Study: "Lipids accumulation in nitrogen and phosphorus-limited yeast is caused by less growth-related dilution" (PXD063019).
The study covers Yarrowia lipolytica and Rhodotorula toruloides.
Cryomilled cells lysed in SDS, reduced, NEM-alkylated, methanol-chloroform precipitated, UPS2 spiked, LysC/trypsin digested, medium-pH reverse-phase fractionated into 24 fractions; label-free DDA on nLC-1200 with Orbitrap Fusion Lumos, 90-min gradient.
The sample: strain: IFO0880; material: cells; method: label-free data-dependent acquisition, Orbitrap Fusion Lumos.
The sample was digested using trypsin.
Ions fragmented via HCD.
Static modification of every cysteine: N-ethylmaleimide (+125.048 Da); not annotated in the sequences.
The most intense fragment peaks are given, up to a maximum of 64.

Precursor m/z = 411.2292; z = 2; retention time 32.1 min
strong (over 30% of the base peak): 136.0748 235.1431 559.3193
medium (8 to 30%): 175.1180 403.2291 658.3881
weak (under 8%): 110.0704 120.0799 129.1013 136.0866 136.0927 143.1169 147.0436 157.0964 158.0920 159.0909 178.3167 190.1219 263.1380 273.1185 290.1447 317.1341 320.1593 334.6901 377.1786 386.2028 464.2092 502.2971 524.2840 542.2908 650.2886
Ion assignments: y1 +R (175.1180); y2 +D (290.1447); y3 +I (403.2291); y4 +V (502.2971); y5 +G (559.3193); y6 +V (658.3881); b2 +YV (263.1380); b3 +G (320.1593); y1-NH3 (158.0920); y2-NH3 (273.1185); y3-NH3 (386.2028); y5-NH3 (542.2908); a2 (235.1431); internal VG-CO (129.1013); internal VG (157.0964); immonium Y (136.0748)
Best match: YVGVIDR (0.99)
Modified residues: none
Calculated monoisotopic mass: 820.4443 Da
Mass error: -0.6 ppm
Bonds covered: 6 of 6
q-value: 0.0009
Precursor neutral mass: 820.444 Da